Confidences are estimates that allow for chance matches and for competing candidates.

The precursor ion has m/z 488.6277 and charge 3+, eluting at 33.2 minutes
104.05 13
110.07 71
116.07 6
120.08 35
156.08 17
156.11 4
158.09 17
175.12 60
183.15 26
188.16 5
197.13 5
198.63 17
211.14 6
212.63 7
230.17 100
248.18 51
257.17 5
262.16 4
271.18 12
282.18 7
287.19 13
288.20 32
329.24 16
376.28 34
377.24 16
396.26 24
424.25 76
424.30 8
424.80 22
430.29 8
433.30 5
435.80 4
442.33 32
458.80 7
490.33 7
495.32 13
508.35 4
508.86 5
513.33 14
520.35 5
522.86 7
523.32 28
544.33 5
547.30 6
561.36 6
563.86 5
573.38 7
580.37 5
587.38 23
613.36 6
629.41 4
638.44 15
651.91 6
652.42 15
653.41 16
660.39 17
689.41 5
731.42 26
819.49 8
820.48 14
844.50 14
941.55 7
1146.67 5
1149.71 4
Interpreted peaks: 110.07 -> Imm-H, 158.09 -> y1-NH3+, 175.12 -> y1+, 212.63 -> b2++, 230.17 -> cleaved tag, 262.16 -> b3++, 271.18 -> y2-NH3+, 282.18 -> internal PLA, 287.19 -> b1+, 288.20 -> y2+, 396.26 -> a2+, 424.25 -> b2+, 495.32 -> a3+, 523.32 -> b3+, 547.30 -> y4+, 660.39 -> y5+, 731.42 -> y6+, 844.50 -> y7+, 941.55 -> y8+
Putative peptide: [+229.1629]-GHVPLALC[+57.0215]VLR - firm
PTMs: a TMT 6/10/11-plex tag on the N-terminus and carbamidomethylation on C8 | Calculated monoisotopic mass: 1462.8645 Da | Share of listed intensity explained: 50% | Bonds covered: 9 of 10 | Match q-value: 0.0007 | From protein: Acyl-CoA synthetase short-chain family member 3, mitochondrial (ACSS3, Q9H6R3) | Residues: 595-605 | Neutral mass: 1462.861 Da | Order not shown by the fragments: C8-V9

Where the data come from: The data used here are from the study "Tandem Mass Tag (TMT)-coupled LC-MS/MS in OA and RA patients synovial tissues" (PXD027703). The sample was prepared from Homo sapiens. Protease for the digest: trypsin. Instrument used: Q Exactive. Fragmentation used: HCD.